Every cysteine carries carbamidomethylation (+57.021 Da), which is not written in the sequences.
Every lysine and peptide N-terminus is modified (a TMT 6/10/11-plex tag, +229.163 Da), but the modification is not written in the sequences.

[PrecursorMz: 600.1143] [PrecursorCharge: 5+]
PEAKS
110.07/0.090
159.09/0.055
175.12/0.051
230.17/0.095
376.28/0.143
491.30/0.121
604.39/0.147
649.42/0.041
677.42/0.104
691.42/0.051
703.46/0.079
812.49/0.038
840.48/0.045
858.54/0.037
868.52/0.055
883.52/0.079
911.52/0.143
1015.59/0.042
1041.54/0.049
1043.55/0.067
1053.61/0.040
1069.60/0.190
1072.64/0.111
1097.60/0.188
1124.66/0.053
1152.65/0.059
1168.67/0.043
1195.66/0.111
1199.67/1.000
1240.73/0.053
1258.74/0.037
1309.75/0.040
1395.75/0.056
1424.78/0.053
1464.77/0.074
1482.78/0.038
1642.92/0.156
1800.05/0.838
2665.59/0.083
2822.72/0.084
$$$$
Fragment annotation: 110.07 is imm H | 159.09 is imm W | 230.17 is whole tag | 376.28 is y1 | 491.30 is y2 | 691.42 is y4 | 868.52 is b5 | 1015.59 is b6 | 1124.66 is a7 | 1152.65 is b7 | 1395.75 is b9 | 1464.77 is b10-H2O | 1482.78 is b10
Possible sequences:
* LIQFHFHWGSLDGQGSEHTVDK	90%
Mods: only the fixed ones
Chemical formula: C131[13C]8H204N34[15N]2O38
Theoretical neutral mass: 2995.5346 Da
Precursor error: +0.2 ppm
Explained intensity: 19%
From protein: Carbonic anhydrase 2 (CA2, P00918)
Position in protein: 90-111
Measured neutral mass: 2995.535 Da

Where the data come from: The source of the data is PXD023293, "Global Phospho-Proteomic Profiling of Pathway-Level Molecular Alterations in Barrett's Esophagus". The sample was sourced from Homo sapiens. Sample conditions: material: esophageal biopsy; multiplexed: Barrett's esophagus, paired adjacent normal and non-Barrett's control biopsies. Peptides were generated by digestion with trypsin. Recorded on Q Exactive HF-X. Where isotope peaks gave a fragment's charge, it was converted to its singly charged m/z.